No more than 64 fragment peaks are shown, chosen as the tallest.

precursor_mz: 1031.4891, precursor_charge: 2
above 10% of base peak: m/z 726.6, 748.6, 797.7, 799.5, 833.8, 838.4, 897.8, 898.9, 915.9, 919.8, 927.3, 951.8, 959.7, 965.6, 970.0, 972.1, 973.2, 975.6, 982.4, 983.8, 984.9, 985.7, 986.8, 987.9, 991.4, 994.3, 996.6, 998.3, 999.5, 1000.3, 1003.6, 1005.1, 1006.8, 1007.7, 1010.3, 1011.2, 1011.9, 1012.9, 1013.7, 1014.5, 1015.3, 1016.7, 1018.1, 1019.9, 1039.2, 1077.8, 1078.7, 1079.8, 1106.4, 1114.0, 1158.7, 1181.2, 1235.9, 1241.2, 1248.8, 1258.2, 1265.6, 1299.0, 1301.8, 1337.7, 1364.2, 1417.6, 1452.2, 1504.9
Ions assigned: 726.6 y6+; 797.7 y7+; 982.4 y10+; 1265.6 b15+
Proposed peptide: ESASSSSEGGSNGGAAPLLEVR
Posterior probability: 60%
Next best: something unlisted, 40%

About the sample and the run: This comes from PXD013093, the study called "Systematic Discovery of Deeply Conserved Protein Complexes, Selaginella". The material is from Selaginella moellendorffii. The sample: run type: fraction series; material: green tissue; extract: native protein extract, size exclusion chromatography; fraction: SEC fraction 04. The proteins underwent trypsin digestion. The measurements were made on Orbitrap Fusion Lumos. Expect fragment mass errors of up to 0.5 m/z.